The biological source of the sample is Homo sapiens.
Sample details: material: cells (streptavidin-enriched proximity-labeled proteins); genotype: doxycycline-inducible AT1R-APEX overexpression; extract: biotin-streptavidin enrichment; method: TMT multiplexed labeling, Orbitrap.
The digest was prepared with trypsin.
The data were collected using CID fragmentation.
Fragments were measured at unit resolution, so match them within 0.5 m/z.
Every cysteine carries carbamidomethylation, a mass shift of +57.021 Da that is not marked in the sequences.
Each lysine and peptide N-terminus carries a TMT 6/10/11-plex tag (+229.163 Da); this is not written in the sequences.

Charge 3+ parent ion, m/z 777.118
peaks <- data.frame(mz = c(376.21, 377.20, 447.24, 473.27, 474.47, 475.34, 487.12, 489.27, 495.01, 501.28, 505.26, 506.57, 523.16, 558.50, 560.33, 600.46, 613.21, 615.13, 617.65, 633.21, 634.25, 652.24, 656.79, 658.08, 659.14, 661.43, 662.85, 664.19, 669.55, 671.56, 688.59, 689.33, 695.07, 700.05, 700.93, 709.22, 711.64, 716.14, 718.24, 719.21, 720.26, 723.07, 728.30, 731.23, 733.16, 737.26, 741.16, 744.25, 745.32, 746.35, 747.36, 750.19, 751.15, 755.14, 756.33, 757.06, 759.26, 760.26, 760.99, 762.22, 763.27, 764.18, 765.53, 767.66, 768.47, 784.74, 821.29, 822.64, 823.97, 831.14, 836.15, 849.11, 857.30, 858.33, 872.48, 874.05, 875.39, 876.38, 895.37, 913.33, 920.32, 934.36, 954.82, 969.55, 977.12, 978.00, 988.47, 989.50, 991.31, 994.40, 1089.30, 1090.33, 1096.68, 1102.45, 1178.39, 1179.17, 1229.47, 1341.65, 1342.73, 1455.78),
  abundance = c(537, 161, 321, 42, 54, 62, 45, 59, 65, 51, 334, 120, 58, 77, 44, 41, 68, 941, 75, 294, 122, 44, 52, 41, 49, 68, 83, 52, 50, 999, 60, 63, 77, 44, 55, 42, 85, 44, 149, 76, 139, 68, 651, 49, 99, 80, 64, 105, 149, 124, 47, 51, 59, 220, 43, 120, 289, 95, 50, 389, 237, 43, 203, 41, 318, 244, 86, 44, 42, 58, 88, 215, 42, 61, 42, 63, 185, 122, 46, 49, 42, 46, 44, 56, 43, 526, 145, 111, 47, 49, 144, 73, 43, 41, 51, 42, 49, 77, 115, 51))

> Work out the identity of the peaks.
376.21 (y1), 377.20 (y1 isotope), 473.27 (a3), 505.26 (y2), 615.13 (b11^2), 633.21 (y3), 634.25 (y3 isotope), 671.56 (b12^2), 728.30 (b13^2), 744.25 (y4-H2O), 745.32 (y4-NH3 or a7), 762.22 (y4), 763.27 (y4 isotope), 784.74 (b14^2), 836.15 (y13^2), 849.11 (b15^2), 872.48 (b8), 875.39 (y5), 876.38 (y5 isotope), 978.00 (b17^2), 988.47 (y6), 989.50 (y6 isotope), 1341.65 (b12)

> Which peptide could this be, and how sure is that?
ALSSAGGVENLILLEQEK (99%)